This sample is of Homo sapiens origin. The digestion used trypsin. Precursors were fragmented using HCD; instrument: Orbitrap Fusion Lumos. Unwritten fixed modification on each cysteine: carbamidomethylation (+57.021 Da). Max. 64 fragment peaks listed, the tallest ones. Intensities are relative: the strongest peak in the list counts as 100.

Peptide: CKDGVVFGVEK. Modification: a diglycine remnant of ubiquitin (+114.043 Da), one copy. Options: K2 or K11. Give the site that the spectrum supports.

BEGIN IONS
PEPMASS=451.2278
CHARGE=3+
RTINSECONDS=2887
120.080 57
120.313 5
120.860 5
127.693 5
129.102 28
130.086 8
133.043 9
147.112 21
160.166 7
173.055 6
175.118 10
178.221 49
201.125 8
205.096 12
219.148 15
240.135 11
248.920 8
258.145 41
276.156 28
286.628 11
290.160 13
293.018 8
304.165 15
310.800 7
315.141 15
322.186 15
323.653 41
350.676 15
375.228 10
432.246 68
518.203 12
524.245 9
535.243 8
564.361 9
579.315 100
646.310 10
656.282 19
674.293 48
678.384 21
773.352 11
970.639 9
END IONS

What is seen for y4+ at 432.246, y5+ at 579.315 and b5+ at 674.293 fits K2 and does not fit K11. The peptide is CK(+114.04)DGVVFGVEK; the site is K2.

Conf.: confident
Peak labels:
y1+ 147.112
y2+ 276.156
y3+ 375.228
y4+ 432.246
y5+ 579.315
y5++ 290.160
y6+ 678.384
b3+ 518.203
b5+ 674.293
y1-H2O+ 129.102
y1-NH3+ 130.086
y2-H2O+ 258.145
b5-H2O+ 656.282
a1+ 133.043
int. DG 173.055
int. FG 205.096
int. VFG 304.165
immonium F 120.080